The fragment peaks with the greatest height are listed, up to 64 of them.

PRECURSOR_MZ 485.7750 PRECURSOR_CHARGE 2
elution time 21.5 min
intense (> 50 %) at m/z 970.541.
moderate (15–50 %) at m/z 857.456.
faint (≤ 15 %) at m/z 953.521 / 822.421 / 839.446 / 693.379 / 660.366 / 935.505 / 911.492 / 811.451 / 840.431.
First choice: GPRGRVSEL [very likely, 90%]
Modified residues: none
Molecular formula: C40H71N15O13
Precursor error: -0.1 ppm
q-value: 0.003
From protein: Apoptosis-enhancing nuclease (AEN, Q8WTP8)
Location: 121-129
Organism: Homo sapiens
Precursor neutral mass: 969.535 Da
Assigned peaks:
970.541: p
822.421: b(8)-NH3
839.446: b(8)
693.379: b(7)-NH3
660.366: y(6)
811.451: a(8)

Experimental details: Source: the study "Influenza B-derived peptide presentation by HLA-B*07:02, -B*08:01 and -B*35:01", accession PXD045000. Sampled organism(s): Homo sapiens. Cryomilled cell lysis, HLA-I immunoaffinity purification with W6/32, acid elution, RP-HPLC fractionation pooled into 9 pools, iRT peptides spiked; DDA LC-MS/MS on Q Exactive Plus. Sample details: strain: C1R.B*07:02; material: B-lymphoblastoid cells; genotype: transfected with HLA-B*07:02; treatment: uninfected; extract: HLA class I peptides immunopurified with W6/32 antibody; fraction: pool 9. No protease was used to prepare these peptides.